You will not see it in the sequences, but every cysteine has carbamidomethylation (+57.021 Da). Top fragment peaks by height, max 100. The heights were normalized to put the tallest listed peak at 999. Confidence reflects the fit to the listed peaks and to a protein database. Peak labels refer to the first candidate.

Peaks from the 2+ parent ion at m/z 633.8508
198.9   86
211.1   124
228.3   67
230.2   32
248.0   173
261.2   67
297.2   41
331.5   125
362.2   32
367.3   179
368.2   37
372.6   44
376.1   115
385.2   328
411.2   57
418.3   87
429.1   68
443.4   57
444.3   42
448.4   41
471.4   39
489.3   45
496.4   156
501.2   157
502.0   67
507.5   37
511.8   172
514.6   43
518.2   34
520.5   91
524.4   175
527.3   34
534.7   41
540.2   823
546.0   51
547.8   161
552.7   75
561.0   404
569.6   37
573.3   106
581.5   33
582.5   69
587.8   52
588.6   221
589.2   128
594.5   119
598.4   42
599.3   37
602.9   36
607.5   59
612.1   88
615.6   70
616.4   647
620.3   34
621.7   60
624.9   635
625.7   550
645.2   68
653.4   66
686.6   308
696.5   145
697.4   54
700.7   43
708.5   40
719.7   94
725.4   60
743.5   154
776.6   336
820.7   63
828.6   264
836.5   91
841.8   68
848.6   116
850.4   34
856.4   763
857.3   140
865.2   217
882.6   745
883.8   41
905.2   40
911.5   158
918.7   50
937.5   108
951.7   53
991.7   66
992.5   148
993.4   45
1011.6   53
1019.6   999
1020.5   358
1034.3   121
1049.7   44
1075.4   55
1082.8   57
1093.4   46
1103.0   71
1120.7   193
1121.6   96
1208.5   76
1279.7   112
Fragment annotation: 1019.6 b9; 856.4 b8; 882.6 y8; 624.9 parent-18^2; 561.0 b10^2; 1020.5 b9 M+1; 385.2 b3; 686.6 b6; 828.6 a8; 1120.7 b10; 367.3 b3-18; 524.4 y4; 248.0 y2; 743.5 b7; 857.3 b8 M+1; 1121.6 b10 M+1; 228.3 a2; 725.4 b7-18; 411.2 y3; 1011.6 y9; 883.8 y8 M+1; 581.5 y5; 230.2 y2-18
Rank 1: RVEGPFGLYTK
Conf.: 99%
Molecular formula: C59H91N15O16 | Calculated mass: 1265.6768 Da | Precursor mass error: +8.1 ppm | Backbone bonds with an ion: 7 of 10 | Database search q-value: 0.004 | Taxon: Serendipita vermifera | Termini: one end was not made by the enzyme | Order not shown by the fragments: R1-V2, G4-F6

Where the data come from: The origin of the sample is Serendipita vermifera MAFF 305830. The sample: method: 2D LC-MS/MS, LTQ Orbitrap. Protein cleavage by trypsin. The fragment scans are low resolution (about ±0.5 m/z).